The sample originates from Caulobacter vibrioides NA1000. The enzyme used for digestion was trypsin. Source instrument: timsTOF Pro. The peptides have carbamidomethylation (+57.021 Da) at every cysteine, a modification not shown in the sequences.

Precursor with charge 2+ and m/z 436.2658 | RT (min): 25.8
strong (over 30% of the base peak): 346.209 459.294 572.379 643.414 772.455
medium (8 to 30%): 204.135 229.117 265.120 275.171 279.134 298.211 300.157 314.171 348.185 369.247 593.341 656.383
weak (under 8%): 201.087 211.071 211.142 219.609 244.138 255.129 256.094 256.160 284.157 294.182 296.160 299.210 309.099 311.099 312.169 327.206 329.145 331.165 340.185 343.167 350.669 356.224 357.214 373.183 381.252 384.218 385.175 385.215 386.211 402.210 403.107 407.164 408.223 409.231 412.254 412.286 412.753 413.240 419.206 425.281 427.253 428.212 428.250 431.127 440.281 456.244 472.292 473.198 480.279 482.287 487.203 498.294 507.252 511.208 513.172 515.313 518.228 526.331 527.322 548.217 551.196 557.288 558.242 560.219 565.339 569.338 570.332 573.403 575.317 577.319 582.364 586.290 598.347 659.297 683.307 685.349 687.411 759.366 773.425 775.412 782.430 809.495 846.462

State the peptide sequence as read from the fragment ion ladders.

Since the precursor at m/z 436.2658 has charge 2+, its neutral mass is 870.517 Da.

Start at 19.018 (water plus a proton) and follow the y series from the C-terminus:
y2 204.135: +185.117 = perhaps G + K (order unknown)
y3 275.171: +71.036 = A
y4 346.209: +71.038 = A
y5 459.294: +113.085 = L/I
y6 572.379: +113.085 = L/I
y7 643.414: +71.035 = A
y8 772.455: +129.041 = E
Taking the last y ion from MH+ leaves 99.07 = V

b ladder (N-terminus first), start = proton (1.007):
b2 229.117: +228.110 = perhaps D + L/I, or E + V, or M + P (order unknown)
b3 300.157: +71.040 = A
b4 413.240: +113.083 = L/I
b5 526.331: +113.091 = L/I

Putting the steps together: VEALLAA[185.117]. This is not a full sequence. Mass does not tell L from I, so L stands for either.

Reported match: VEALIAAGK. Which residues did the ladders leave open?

185.117: GK, 185.116 by calculation
The peptide's calculated mass is 870.517 Da.

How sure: 0.99
Assigned peaks: 201.09 [EA internal]; 204.14 [y2+]; 229.12 [b2+]; 275.17 [y3+]; 296.16 [EAL-H2O internal]; 298.21 [ALI internal]; 300.16 [b3+]; 314.17 [EAL internal]; 346.21 [y4+]; 369.25 [ALIA internal]; 413.24 [b4+]; 427.25 [p-H2O++]; 459.29 [y5+]; 526.33 [b5+]; 572.38 [y6+]; 643.41 [y7+]; 772.46 [y8+]